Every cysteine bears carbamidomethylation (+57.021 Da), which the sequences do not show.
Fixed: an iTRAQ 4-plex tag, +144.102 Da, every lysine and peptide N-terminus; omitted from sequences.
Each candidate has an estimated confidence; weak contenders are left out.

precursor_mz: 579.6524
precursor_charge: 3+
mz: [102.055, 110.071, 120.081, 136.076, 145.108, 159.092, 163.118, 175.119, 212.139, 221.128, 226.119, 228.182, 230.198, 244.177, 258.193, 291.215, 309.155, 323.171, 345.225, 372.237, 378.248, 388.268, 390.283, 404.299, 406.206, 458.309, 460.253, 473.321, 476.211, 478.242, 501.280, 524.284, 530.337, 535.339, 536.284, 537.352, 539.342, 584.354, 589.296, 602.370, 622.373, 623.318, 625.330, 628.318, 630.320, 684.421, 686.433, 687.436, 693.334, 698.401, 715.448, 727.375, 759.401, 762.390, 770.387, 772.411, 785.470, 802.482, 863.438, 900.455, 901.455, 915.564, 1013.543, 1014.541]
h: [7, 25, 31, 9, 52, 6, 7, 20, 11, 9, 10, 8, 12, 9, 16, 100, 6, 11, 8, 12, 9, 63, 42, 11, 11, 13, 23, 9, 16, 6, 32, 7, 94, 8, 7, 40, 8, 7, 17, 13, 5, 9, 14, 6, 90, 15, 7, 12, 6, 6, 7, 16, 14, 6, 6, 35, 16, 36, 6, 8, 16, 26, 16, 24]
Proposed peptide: VQEEPPQTFFVK
Confidence: confident, 99%
Modified residues: only the fixed ones; Chemical formula: C76[13C]6H125N17[15N]2O22; Theoretical neutral mass: 1735.9389 Da; Precursor mass error: -2.0 ppm; Bonds covered: 10 of 11; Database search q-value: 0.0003; From protein: Cystatin E2 (Cstdc2, Q9D264); Location: 69-80; Taxon: Mus musculus; Observed mass: 1735.935 Da; Order not shown by the fragments: P6-Q7
Peak labels: immonium E at 102.055, immonium F at 120.081, tag ion at 145.108, b1+ at 244.177, y1+ at 291.215, internal-PPQ at 323.171, b2+ at 372.237, y2+ at 390.283, b3+ at 501.280, y3+ at 537.352, b4+ at 630.320, y4+ at 684.421, b5+ at 727.375, y5+ at 785.470

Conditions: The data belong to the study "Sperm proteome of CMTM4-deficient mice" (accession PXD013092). This one is from Mus musculus. The sample: material: sperm; itraq mix: Cmtm4 knockout and wild type. Proteolysis: trypsin. The measurements were made on Q Exactive.